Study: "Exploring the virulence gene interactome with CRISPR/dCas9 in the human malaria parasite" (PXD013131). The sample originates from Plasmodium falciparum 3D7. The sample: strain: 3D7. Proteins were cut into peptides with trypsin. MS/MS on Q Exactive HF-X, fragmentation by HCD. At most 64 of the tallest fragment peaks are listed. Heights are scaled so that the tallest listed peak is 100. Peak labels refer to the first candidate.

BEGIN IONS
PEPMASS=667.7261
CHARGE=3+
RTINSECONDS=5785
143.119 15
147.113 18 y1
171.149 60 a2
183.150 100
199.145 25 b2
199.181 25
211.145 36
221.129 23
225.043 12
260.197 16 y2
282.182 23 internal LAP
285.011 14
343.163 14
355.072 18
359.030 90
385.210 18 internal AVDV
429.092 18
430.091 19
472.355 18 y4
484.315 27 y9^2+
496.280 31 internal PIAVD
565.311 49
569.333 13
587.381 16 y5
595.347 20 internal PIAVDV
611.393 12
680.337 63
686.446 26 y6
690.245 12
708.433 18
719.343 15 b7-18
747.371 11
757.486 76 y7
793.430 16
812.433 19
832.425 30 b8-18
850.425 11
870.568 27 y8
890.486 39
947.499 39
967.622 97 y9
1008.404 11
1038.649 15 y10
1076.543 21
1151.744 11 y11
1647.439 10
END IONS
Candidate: VVSYNSSLLAPIAVDVILK, almost certain
Mods: none
Formula: C93H157N21O27
Calculated mass: 2000.1558 Da
Precursor error: +0.3 ppm
Backbone bonds with an ion: 11 of 18
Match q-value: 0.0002
Order not shown by the fragments: S3-L8, V16-I17